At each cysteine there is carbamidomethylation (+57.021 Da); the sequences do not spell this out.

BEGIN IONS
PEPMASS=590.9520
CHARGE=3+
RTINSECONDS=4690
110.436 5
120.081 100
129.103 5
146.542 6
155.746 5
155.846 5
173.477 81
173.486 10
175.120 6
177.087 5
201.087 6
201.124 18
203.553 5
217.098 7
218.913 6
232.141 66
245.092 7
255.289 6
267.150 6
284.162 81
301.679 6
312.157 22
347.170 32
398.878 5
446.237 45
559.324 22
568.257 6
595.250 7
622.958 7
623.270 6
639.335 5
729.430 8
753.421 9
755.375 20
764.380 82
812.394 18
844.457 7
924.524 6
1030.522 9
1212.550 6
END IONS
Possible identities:
1. FNGEVGHDADGLIVN[+0.9840]GR: confident
Mods: deamidation on N15
Calculated mass: 1769.8333 Da
Cleavages seen: 10 of 16
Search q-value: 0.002
Protein match: Glyceraldehyde-3-phosphate dehydrogenase (gap-2, Q72A53)
Organism: Nitratidesulfovibrio vulgaris
Measured neutral mass: 1769.834 Da
Order taken from the database: G3-H7, D8-A9, G11-L12
Identified fragments: 120.081 is imm. F, 232.141 is y_2, 446.237 is y_4, 347.170 is y_3, 559.324 is y_5, 755.375 is y_15 2+, 812.394 is y_16 2+, 1030.522 is y_10, 729.430 is y_7, 245.092 is b_2-NH3, 844.457 is y_8, 175.120 is y_1

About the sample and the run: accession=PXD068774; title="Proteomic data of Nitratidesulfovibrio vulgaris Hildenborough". Species of origin: Nitratidesulfovibrio vulgaris str. Hildenborough. Sample details: strain: Hildenborough DSM 644; material: whole cell pellet; treatment: no sulfamethoxazole; dose: 0 µM; medium: hydrogen, acetate, sulfate; time: day 31, late stationary phase; extract: tryptic digest of crude extract. enzyme=trypsin. The spectra come from Orbitrap Fusion, and fragmentation was by HCD.